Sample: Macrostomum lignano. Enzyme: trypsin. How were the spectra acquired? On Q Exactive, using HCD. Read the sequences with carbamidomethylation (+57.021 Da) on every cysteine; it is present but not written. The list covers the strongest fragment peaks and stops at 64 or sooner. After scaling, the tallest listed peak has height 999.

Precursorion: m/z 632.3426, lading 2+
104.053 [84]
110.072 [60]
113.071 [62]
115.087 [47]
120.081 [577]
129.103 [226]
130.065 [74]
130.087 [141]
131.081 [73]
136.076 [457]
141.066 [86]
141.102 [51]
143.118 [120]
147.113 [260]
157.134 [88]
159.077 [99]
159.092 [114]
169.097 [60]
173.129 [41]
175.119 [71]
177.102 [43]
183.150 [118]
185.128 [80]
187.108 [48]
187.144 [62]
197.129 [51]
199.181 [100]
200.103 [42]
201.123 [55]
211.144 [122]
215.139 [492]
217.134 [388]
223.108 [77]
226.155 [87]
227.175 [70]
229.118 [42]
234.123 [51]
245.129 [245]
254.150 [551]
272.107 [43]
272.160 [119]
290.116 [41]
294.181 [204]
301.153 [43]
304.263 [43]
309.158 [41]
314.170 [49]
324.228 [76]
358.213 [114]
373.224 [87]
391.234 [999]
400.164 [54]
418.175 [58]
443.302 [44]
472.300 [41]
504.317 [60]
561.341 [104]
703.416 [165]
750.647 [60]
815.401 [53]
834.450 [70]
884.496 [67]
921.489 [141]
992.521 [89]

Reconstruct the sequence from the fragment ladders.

The 2+ precursor at m/z 632.3426 corresponds to a neutral mass of 1262.671 Da.

y series | from C-terminus | start H2O + H+ (19.018):
y1 147.113: +128.095 = K
y2 294.181: +147.068 = F
y3 391.234: +97.053 = P
y4 504.317: +113.083 = L/I
y5 561.341: +57.024 = G
y7 703.416: +142.075 = possibly A + A
y8 834.450: +131.034 = M
y9 921.489: +87.039 = S
y10 992.521: +71.032 = A
MH+ exceeds the last y ion by 271.16, corresponding to an unresolved gap

b ions: N-terminus first, starting mass one proton (1.007):
b2 159.077: +158.070 = a gap that may be A + S, or G + T (this step gives no order)
b3 272.160: +113.083 = L/I

Result: [gap 158.070]LASM[gap 142.075]GLPFK, incomplete where a mass is shown. Each L may be isoleucine.

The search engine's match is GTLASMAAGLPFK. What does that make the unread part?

The gap of 158.070 is GT, calculated 158.069.
The gap of 142.075 is AA, calculated 142.074.
The whole peptide comes to 1262.669 Da, against 1262.671 measured.

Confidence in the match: 99%
Assigned peaks:
- 104.05: M immonium
- 120.08: F immonium
- 129.10: y1-H2O
- 130.09: y1-NH3
- 131.08: a2
- 141.07: b2-H2O
- 147.11: y1
- 157.13: int LA-CO
- 159.08: b2
- 183.15: int LP-CO
- 185.13: int LA
- 187.14: int TL-CO
- 197.13: int TL-H2O
- 200.10: int AAG
- 211.14: int LP
- 215.14: int TL
- 217.13: int PF-CO
- 245.13: int PF
- 254.15: b3-H2O
- 272.11: int ASM-H2O
- 272.16: b3
- 290.12: int ASM
- 294.18: y2
- 358.21: int LPF
- 373.22: y3-H2O
- 391.23: y3
- 504.32: y4
- 561.34: y5
- 703.42: y7
- 834.45: y8
- 921.49: y9
- 992.52: y10